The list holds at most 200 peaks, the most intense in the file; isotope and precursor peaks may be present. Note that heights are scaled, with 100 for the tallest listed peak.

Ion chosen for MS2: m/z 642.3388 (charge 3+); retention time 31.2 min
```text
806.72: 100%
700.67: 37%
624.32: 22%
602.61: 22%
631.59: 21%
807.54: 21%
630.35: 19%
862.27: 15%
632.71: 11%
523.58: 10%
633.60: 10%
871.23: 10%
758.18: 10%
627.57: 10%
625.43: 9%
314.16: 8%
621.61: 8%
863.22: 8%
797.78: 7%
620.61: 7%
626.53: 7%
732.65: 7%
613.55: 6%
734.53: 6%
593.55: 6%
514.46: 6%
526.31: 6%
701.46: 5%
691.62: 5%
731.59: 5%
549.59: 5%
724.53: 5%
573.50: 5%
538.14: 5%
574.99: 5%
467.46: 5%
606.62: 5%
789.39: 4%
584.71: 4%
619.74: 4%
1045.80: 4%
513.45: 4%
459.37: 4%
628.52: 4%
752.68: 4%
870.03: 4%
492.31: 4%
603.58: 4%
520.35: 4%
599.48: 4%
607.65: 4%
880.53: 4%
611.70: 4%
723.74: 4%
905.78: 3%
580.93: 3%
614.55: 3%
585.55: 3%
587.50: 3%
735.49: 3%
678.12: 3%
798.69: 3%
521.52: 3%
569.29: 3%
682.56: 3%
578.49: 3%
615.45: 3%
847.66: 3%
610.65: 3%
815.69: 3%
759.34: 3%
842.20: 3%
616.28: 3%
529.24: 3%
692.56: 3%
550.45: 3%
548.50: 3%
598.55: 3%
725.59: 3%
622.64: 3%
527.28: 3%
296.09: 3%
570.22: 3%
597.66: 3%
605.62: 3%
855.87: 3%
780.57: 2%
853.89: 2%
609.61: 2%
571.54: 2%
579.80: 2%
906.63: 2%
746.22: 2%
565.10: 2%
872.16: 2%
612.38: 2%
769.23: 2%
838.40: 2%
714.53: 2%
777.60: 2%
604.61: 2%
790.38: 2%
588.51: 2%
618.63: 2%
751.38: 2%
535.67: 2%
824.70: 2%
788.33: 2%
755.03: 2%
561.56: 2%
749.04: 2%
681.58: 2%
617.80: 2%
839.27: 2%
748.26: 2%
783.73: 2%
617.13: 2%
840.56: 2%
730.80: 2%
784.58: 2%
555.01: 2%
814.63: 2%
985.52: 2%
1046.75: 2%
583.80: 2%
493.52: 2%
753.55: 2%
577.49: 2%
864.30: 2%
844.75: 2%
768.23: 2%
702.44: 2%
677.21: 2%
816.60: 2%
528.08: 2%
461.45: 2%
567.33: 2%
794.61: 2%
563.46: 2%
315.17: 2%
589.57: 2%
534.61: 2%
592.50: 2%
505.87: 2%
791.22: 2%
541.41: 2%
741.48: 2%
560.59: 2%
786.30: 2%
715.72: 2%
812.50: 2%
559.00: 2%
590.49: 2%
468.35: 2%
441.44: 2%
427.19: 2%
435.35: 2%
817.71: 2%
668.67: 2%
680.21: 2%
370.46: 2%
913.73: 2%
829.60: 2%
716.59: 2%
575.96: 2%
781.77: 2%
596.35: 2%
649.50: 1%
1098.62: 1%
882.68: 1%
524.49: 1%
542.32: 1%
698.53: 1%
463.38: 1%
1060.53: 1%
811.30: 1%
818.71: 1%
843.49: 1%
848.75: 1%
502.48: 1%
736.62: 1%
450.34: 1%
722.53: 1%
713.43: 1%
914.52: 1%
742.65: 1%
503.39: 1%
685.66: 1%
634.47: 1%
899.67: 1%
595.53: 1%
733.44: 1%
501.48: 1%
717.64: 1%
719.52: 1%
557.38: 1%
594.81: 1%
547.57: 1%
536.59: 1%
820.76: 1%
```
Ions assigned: y15^2 at 806.72 | y13^2 at 700.67 | y11^2 at 602.61 | y9^2 at 523.58 | y16^2 at 871.23 | y14^2 at 758.18 | b3 at 314.16 | b5 at 526.31
Rank 1: SPQ(deam)PDPVGTPTIFKPQSK, 0.95
Matched intensity: 25%
Backbone bonds with an ion: 6 of 17
Source protein: Proliferation marker protein Ki-67 (MKI67, P46013)
Species: Homo sapiens

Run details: The sample material stems from Homo sapiens. The enzyme used for digestion was trypsin. MS2 resolution: low (0.5 m/z tolerance).